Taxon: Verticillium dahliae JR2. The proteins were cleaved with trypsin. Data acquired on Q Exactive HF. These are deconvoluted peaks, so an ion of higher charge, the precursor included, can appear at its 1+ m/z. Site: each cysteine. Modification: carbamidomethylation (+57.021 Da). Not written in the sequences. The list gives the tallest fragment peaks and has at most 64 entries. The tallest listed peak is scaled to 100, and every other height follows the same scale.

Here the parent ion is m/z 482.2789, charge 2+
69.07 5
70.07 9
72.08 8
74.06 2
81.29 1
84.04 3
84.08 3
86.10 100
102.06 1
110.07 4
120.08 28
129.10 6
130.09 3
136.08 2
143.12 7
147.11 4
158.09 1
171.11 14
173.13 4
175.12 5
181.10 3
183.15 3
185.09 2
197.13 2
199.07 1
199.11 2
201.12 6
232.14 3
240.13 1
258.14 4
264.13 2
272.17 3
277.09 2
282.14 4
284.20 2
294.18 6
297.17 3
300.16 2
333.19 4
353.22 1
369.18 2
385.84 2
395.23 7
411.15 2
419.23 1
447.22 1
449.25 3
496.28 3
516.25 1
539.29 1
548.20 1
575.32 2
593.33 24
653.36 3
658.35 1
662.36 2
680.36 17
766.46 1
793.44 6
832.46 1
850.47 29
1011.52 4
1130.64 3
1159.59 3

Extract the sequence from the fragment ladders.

Converting the precursor at m/z 482.2789 (2+) to neutral mass gives 962.543 Da.

Start at 19.018 (water plus a proton) and follow the y series from the C-terminus:
y1 147.11: +128.09 = K
y2 294.18: +147.07 = F
y3 395.23: +101.05 = T
y4 496.28: +101.05 = T
y5 593.33: +97.05 = P
y6 680.36: +87.03 = S
y7 793.44: +113.08 = L/I
y8 850.47: +57.03 = G
From the final y ion to the full peptide (MH+): 113.08 = L/I

In the b series, reading runs from the N-terminus and begins at a proton (1.007):
b2 171.11: +170.10 = a gap that could be A + V, or G + L/I
b3 284.20: +113.09 = L/I

IGLSPTTFK, calculated mass 962.544 Da, is the peptide that was matched. These steps cannot tell L from I.

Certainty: confident, 99%
Identified fragments:
- 86.10: immonium L/I
- 850.47: y8
- 120.08: immonium F
- 593.33: y5
- 680.36: y6
- 171.11: b2
- 70.07: immonium P
- 395.23: y3
- 143.12: a2
- 201.12: int(LS)
- 129.10: y1-H2O
- 793.44: y7
- 294.18: y2
- 147.11: y1
- 258.14: int(GLS)
- 282.14: int(PTT-H2O)
- 173.13: int(LS-CO)
- 496.28: y4
- 84.08: immonium K-NH3
- 130.09: y1-NH3
- 297.17: y5²⁺
- 181.10: int(PT-H2O)
- 185.09: int(SP)
- 575.32: y5-H2O
- 74.06: immonium T
- 199.11: int(PT)
- 300.16: int(PTT)
- 284.20: b3
- 832.46: y8-H2O
- 447.22: int(PTTF)
- 353.22: b4-H2O
- 240.13: int(GLS-H2O)